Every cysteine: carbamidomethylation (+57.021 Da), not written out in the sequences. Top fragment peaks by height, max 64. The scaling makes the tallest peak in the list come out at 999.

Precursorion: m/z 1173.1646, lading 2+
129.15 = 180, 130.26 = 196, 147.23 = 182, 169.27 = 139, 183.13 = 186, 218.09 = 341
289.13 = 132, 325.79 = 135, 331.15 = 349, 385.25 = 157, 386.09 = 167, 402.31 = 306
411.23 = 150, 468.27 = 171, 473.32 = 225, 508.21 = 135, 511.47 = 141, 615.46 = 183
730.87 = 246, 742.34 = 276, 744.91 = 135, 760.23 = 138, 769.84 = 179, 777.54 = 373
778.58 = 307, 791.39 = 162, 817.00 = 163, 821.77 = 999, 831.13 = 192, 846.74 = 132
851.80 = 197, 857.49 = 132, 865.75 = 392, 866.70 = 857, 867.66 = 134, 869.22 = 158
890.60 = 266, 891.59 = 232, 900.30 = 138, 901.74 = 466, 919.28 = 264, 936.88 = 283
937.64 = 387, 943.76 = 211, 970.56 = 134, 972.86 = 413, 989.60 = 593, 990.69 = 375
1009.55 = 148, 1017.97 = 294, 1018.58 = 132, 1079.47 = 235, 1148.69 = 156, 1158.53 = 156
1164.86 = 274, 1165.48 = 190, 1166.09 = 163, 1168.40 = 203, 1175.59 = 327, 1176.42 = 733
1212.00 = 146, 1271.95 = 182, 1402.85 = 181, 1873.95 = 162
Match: (-17.03)-QAERPLVIVGEGGLGSLAAAAALAK
Probability: 0.99
Other candidates: none close
Mods: cyclisation to pyroglutamate on the N-terminus
Elemental formula: C104H177N29O32
Calculated monoisotopic mass: 2344.3114 Da
Error: +1.4 ppm
Intensity explained: 39%
Backbone bonds with an ion: 15 of 24
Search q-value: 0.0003
Species: Methylorubrum extorquens
Observed mass: 2344.315 Da
Explained peaks: 129.15 y1-18; 147.23 y1; 183.13 b2; 218.09 y2; 331.15 y3; 385.25 y4-17; 402.31 y4; 468.27 b4; 473.32 y5; 615.46 y7; 760.23 b7-17; 777.54 b7; 890.60 b8; 901.74 b19^2+; 943.76 y11; 972.86 b21^2+; 989.60 b9; 990.69 b9 iso1; 1017.97 y22^2+; 1018.58 a10; 1158.53 b11-17; 1175.59 b11; 1402.85 b14

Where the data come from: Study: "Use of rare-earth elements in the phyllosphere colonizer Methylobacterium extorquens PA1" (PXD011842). Organism: Methylorubrum extorquens PA1. Sample details: strain: PA1; material: bacterial cells. Enzyme: trypsin. Spectra from Orbitrap Fusion, fragmentation method HCD. Expect fragment mass errors of up to 0.5 m/z.